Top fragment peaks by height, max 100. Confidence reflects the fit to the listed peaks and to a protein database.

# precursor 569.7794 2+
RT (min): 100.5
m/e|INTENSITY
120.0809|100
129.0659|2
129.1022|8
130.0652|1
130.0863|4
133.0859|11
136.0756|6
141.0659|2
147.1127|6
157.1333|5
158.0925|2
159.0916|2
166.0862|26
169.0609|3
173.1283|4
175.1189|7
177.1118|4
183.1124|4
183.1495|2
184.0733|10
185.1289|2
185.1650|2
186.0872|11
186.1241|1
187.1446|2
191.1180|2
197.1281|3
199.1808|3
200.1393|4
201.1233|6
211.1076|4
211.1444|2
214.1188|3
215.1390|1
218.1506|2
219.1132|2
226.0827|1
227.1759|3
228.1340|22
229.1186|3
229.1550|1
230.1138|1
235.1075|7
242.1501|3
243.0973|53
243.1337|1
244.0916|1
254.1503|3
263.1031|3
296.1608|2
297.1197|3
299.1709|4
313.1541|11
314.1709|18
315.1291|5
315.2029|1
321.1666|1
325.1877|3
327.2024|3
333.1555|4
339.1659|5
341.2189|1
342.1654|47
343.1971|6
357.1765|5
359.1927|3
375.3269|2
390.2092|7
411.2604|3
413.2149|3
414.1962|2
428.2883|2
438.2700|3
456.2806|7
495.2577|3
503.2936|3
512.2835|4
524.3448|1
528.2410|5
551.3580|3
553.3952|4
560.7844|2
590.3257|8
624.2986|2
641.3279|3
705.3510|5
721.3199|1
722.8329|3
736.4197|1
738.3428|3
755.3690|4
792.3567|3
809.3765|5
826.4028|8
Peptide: ANINVENAFF, probability 99%
PTMs: none | Chemical formula: C52H75N13O16 | Precursor error: -1.1 ppm | Matched intensity: 35% | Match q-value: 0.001 | Neutral mass: 1137.544 Da | Termini: one end was not made by the enzyme
Marked peaks: 120.0809: immonium F, 158.0925: a_2, 166.0862: y_1, 169.0609: b_2-17, 186.0872: b_2, 297.1197: internal ENA-18, 299.1709: b_3, 313.1541: y_2, 315.1291: internal ENA, 327.2024: internal INV, 333.1555: internal NAF, 413.2149: b_4, 414.1962: internal VENA, 495.2577: b_5-17, 512.2835: b_5, 624.2986: b_6-17, 641.3279: b_6, 738.3428: b_7-17, 755.3690: b_7, 809.3765: b_8-17, 826.4028: b_8

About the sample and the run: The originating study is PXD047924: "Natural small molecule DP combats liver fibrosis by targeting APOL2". Source organism: Homo sapiens. The study sought the direct protein target of the anti-fibrotic natural diterpenoid DP in the human hepatic stellate cell line LX-2. A photoaffinity probe (DP-PT) was used for labeling in live cells (in situ) or in cell lysates (in vitro), with probe versus no-probe control and probe versus probe plus excess DP competition. Recorded for this sample: strain: LX-2; material: hepatic stellate cell lysate (in vitro labeling); comparison: 10 µM DP-PT probe versus 10 µM DP-PT probe plus 50 µM DP. Digestion: trypsin. Acquisition details: instrument Q Exactive, fragmentation HCD.